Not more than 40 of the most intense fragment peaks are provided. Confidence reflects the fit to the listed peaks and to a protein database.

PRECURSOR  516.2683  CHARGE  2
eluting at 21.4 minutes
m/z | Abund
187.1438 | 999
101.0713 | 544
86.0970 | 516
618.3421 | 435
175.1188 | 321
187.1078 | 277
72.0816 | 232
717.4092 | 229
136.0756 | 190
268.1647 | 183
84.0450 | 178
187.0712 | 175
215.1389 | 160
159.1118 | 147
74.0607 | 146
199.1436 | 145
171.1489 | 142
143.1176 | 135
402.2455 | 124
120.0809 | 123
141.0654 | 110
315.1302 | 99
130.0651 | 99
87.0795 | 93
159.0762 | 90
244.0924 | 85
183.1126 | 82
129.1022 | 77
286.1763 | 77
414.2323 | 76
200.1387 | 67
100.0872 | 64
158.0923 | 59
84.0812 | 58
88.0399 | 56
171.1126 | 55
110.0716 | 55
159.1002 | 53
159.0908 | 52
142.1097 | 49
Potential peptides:
  ADQVCINLR [99%]
Elemental formula: C42H74N14O14S; Cleavages seen: 5 of 8; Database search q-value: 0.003; Protein match: EGF-containing fibulin-like extracellular matrix protein 1 (EFEMP1, Q12805); Position in protein: 186-194; Protein's organism: Homo sapiens
Assignments: 175.1188: y1, 402.2455: y3, 618.3421: y5, 717.4092: y6, 187.0712: b2, 315.1302: b3, 158.0923: y1-NH3, 159.0762: a2, 72.0816: V immonium, 84.0450: Q-NH3 immonium, 86.0970: L/I immonium, 88.0399: D immonium, 101.0713: Q immonium

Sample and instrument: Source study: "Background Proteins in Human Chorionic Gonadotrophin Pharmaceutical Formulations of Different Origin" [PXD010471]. The sample originates from Homo sapiens. The peptides result from digestion with trypsin. Mass spectrometer Q Exactive, fragmentation HCD.